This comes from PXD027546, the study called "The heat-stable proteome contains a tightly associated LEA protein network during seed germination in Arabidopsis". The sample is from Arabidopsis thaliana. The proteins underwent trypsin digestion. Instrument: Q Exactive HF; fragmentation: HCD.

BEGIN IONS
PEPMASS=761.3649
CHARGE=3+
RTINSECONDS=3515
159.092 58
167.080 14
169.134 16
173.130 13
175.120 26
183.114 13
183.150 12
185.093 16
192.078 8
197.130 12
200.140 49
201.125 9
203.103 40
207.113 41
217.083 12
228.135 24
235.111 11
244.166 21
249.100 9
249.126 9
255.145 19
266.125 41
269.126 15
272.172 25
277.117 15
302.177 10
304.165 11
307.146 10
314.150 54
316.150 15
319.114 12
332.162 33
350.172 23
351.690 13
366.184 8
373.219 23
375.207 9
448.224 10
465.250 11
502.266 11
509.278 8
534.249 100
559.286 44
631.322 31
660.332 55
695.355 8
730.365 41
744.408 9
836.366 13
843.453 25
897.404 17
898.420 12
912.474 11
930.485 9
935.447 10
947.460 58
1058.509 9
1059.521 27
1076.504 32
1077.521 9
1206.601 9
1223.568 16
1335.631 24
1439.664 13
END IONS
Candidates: {"AH(+57.02)PGNPVISEFEWTTGETPR": "45%", "(+57.02)-AHPGNPVISEFEWTTGETPR": "45%", "something else": "10%"}
The peaks do not settle the modification site.
Peaks accounted for, taking the likeliest candidate:
y1	175.120
y2	272.172
y3	373.219
y4	502.266
y5	559.286
y6	660.332
y8	947.460
y9	1076.504
y10	1223.568
y12	1439.664
b2	266.125
b5	534.249
b6^2	316.150
b7	730.365
b8	843.453
b9	930.485
b10	1059.521
b11	1206.601
b12	1335.631
y2-17	255.145
y9-18	1058.509
b6-18^2	307.146
b9-18	912.474
int(PV-28)	169.134
int(IS-28)	173.130
int(IS-18)	183.114
int(TT-18)	185.093
int(PV)	197.130
int(IS)	201.125
int(TT)	203.103
int(SE)	217.083
int(EF-28)	249.126
int(PGN)	269.126
int(EF)	277.117
int(PGNPV)	465.250
imm. W	159.092